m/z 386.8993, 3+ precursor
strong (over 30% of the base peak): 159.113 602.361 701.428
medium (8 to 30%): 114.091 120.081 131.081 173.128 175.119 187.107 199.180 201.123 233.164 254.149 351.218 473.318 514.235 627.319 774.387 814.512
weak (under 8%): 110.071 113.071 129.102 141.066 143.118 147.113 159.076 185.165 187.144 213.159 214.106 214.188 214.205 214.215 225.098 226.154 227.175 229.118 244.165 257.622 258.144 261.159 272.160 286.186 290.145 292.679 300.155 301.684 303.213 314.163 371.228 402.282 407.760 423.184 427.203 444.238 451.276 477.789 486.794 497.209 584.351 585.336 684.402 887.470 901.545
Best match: SVASIVEAVKR
Reliability: 0.99
Error: -0.6 ppm
Neutral mass: 1157.676 Da
Residues whose order the peaks leave open: S1-V2
Fragment annotation: 175.12 [y1], 303.21 [y2], 402.28 [y3], 473.32 [y4], 602.36 [y5], 301.68 [y5^2], 701.43 [y6], 351.22 [y6^2], 814.51 [y7], 407.76 [y7^2], 901.55 [y8], 451.28 [y8^2], 486.79 [y9^2], 187.11 [b2], 258.14 [b3], 286.19 [y2-17], 584.35 [y5-18], 585.34 [y5-17], 292.68 [y5-18^2], 684.40 [y6-17], 477.79 [y9-18^2], 159.11 [a2], 131.08 [int(AS-28)], 141.07 [int(AS-18)], 159.08 [int(AS)], 173.13 [int(SI-28)], 185.17 [int(IV-28)], 201.12 [int(SI)], 213.16 [int(IV)], 229.12 [int(VE)], 254.15 [int(ASI-18)], 272.16 [int(ASI)], 300.16 [int(VEA)], 371.23 [int(VASI)]

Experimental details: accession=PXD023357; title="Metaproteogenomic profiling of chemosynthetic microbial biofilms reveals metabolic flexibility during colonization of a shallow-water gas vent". Recorded for this sample: organism: microbial mat metagenome (Epsilon- and Gammaproteobacteria); material: filamentous microbial biofilm; setting: shallow-water marine gas vent, about 3 m depth; extract: total protein, Laemmli buffer and urea, in-gel trypsin digest; method: label-free nanoLC-MS/MS, C18, Q Exactive HF, data-dependent acquisition. Digestion enzyme: trypsin.